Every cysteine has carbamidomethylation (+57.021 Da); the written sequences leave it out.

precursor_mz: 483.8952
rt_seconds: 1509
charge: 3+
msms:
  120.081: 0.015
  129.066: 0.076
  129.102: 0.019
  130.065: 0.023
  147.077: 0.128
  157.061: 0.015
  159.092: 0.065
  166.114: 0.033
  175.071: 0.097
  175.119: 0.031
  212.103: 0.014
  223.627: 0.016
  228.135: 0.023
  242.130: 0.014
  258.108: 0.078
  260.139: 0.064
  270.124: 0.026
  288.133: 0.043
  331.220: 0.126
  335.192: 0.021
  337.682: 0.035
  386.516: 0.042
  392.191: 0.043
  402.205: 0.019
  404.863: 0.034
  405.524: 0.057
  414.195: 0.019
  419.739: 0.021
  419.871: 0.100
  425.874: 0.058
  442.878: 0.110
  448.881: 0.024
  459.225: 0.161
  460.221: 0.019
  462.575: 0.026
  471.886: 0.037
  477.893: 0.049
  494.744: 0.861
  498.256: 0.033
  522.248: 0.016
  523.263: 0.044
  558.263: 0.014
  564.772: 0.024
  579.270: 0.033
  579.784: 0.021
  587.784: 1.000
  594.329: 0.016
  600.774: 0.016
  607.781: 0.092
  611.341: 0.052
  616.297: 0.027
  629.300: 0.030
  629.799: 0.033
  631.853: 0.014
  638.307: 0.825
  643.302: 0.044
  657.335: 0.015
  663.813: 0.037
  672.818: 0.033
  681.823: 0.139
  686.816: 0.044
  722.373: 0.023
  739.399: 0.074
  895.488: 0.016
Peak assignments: 175.119 [y1 +R], 331.220 [y2 +R], 166.114 [y2++], 223.627 [y3++ +D], 337.682 [y5++ +VE], 402.205 [y6++ +E], 459.225 [y7++ +N], 494.744 [y8++ +A], 587.784 [y9++ +W], 392.191 [y9+++], 638.307 [y10++ +T], 425.874 [y10+++], 681.823 [y11++ +S], 175.071 [b2 +SS], 558.263 [y4-NH3], 657.335 [y5-NH3], 579.270 [y9-NH3++], 629.300 [y10-H2O++], 629.799 [y10-NH3++], 672.818 [y11-H2O++], 157.061 [b2-H2O], 258.108 [b3-H2O], 147.077 [a2], 477.893 [precursor-H2O+++], 260.139 [internal-TW-CO], 270.124 [internal-TW-H2O], 288.133 [internal-TW], 414.195 [internal-ANEV], 159.092 [imm. W]
ID: SSTWANEVEDRR
Confidence: 0.99
Chemical formula: C59H92N20O23
Calculated mass: 1448.6644 Da
Precursor mass error: -0.4 ppm
Bond coverage: 10 of 11
Observed mass: 1448.664 Da
Stretches of unproven order: V8-E9

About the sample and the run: Sample conditions: run type: standard. The data were collected using HCD fragmentation. No biological sample was used; the peptides were synthesised.